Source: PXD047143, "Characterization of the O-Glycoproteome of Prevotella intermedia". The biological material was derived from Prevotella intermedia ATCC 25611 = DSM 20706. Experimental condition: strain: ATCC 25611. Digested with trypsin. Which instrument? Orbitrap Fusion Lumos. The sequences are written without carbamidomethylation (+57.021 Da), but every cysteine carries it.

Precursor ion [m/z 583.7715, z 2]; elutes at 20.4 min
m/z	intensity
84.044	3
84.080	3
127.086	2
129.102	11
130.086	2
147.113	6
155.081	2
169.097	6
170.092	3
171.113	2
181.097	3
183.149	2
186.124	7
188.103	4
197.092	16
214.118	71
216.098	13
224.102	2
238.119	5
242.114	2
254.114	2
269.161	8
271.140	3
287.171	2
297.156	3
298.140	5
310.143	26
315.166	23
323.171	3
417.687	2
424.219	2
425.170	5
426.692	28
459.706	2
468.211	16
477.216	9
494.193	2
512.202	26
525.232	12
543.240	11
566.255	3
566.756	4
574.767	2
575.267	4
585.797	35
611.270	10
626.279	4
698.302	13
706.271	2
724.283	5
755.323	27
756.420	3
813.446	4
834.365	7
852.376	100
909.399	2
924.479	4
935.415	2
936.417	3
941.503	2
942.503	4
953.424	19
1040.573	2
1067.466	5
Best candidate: VNTPGSVSDM(+31.99)K, 0.90
Molecular formula: C46H79N13O20S
Calculated monoisotopic mass: 1165.5285 Da
Mass error: -0.0 ppm
Share of listed intensity explained: 81%
Precursor neutral mass: 1165.528 Da
Fragment matches: Imm-K-NH3 84.080, internal-PG-CO 127.086, y1-H2O 129.102, y1-NH3 130.086, y1 147.113, internal-PG 155.081, a2 186.124, internal-NT-CO 188.103, b2-NH3 197.092, b2 214.118, internal-NT 216.098, internal-PGS-H2O 224.102, internal-PGS 242.114, a3 287.171, b3-H2O 297.156, b3-NH3 298.140, y2 310.143, b3 315.166, y8-H2O 2+ 417.687, y3 425.170, y8 2+ 426.692, y9-H2O 2+ 468.211, y9 2+ 477.216, y4-H2O 494.193, y4 512.202, y10-H2O 2+ 525.232, internal-PGSVSD 543.240, precursor-H2O 2+ 574.767, y5 611.270, y6 698.302, y7 755.323, y8-H2O 834.365, y8 852.376, y9-H2O 935.415, y9-H2O isotope 936.417, y9 953.424, y10 1067.466